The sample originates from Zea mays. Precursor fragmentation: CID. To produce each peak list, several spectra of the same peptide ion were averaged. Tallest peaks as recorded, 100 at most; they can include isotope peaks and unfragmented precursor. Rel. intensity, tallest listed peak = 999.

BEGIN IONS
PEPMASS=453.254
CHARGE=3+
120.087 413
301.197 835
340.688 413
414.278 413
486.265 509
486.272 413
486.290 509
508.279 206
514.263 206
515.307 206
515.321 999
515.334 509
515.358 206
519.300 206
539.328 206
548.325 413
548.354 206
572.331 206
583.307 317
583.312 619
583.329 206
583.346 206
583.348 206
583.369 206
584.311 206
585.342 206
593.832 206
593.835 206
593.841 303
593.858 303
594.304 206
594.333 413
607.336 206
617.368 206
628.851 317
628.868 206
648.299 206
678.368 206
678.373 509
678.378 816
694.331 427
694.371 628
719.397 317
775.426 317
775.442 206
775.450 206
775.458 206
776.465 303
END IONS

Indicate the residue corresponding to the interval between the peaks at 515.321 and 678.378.
The residue mass of tyrosine (Y) is 163.063, which matches the gap of 163.057.

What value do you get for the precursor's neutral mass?
The expression (m/z − 1.00728) × 3 evaluates to 1356.740 Da.

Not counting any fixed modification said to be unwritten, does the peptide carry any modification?
No modification to report.

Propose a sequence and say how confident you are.
1. TLRDPPYTLGPK | confident, 99%

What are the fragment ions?
y3	301.197
b6^2	340.688
y4	414.278
b4	486.265
y5	515.321
y10^2	572.331
b5	583.312
y11^2	628.851
y6	678.378
y7	775.442